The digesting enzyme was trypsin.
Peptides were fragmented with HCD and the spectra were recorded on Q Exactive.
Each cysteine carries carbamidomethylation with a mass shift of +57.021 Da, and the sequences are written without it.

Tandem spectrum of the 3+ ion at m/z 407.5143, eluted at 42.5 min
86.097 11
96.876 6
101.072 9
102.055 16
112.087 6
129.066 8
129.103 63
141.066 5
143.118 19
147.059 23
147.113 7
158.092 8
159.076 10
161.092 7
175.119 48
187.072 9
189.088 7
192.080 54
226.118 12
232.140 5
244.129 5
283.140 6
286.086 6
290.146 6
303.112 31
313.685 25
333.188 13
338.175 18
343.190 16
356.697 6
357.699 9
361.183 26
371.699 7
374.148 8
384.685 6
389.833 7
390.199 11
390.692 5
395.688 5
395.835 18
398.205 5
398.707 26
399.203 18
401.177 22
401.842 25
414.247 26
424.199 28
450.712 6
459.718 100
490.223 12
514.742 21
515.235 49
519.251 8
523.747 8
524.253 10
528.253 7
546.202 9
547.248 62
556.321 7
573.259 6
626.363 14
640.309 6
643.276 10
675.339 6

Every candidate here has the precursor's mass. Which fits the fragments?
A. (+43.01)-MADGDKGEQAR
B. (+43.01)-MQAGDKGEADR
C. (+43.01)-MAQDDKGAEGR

Candidate B.

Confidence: fairly confident
Marked peaks: {"Imm-Q": 101.072, "Imm-E": 102.055, "Imm-R-NH3": 112.087, "internal-AG": 129.066, "a1": 147.059, "y1-NH3": 158.092, "internal-GE-CO": 159.076, "y1": 175.119, "internal-GE": 187.072, "internal-DK": 244.129, "b2-NH3": 286.086, "y2": 290.146, "b2": 303.112, "y6²⁺": 338.175, "y3": 361.183, "b3": 374.148, "y7²⁺": 395.688, "prec-NH3³⁺": 401.842, "y8²⁺": 424.199, "y9-H2O²⁺": 450.712, "y9²⁺": 459.718, "y4": 490.223, "y10-H2O²⁺": 514.742, "y10-NH3²⁺": 515.235, "y10²⁺": 523.747, "y10²⁺ M+1": 524.253, "b5": 546.202, "y5": 547.248, "y6": 675.339}